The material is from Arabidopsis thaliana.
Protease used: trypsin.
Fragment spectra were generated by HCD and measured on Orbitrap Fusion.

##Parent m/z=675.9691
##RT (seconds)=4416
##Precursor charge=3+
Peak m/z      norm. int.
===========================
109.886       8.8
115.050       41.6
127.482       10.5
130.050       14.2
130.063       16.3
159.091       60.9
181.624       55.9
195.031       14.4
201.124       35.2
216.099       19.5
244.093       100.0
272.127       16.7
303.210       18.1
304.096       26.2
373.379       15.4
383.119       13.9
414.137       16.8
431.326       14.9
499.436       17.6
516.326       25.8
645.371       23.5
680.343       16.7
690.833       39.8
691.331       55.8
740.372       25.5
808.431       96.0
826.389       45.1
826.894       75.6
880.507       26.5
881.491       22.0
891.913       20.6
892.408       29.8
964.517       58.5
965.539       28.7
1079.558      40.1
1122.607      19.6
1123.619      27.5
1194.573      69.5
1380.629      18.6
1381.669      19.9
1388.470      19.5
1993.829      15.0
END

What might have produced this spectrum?
GGEMGDVWDDGVYENVRK
Estimated probability: 0.99

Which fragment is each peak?
y2 at 303.21, y4 at 516.33, y5 at 645.37, y6 at 808.43, y8 at 964.52, y9 at 1079.56, y10 at 1194.57, y11 at 1380.63, y11++ at 690.83, y12++ at 740.37, y14++ at 826.39, y15++ at 891.91, b2 at 115.05, b3 at 244.09, b5-H2O at 414.14, a3 at 216.10, internal GDV at 272.13, internal MGD at 304.10, Imm-W at 159.09, y11++ 13C at 691.33, y14++ 13C at 826.89, y15++ 13C at 892.41

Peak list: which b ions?
b2 and b3.

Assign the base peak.
m/z 244.093 is identified as b3, representing the first 3 residues (GGE), charge 1+.

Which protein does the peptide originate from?
Thiohydroximate-O-sulfate sulfur/sulfate-lyase (nitrile-forming) NSP1 (NSP1, Q9SDM9), residues 9 to 26; the same sequence is also encoded elsewhere (other genes: 2).